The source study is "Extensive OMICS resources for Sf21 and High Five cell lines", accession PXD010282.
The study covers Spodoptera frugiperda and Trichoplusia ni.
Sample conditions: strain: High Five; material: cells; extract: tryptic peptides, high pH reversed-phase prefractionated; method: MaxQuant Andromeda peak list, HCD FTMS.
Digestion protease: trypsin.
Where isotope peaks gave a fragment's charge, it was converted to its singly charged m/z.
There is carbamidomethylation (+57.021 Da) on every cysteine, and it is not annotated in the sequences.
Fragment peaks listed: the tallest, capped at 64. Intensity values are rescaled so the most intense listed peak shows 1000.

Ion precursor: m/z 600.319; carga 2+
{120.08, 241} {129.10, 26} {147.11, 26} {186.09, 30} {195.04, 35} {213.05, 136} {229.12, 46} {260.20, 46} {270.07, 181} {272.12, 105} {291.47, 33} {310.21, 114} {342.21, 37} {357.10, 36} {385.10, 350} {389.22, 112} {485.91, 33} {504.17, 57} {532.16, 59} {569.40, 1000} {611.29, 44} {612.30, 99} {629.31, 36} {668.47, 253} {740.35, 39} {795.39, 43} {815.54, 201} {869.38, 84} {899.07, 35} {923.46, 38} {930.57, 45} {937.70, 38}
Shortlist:
1. DN(-nh3)GDFIPVLVK (likely, 70%)
Measured neutral mass: 1198.623 Da
Peak annotations: 120.08 = imm. F, 129.10 = y1-H2O, 147.11 = y1, 195.04 = b2-H2O, 213.05 = b2, 270.07 = b3, 310.21 = internal-IPV, 357.10 = a4, 385.10 = b4, 504.17 = a5, 532.16 = b5, 668.47 = y6, 815.54 = y7, 930.57 = y8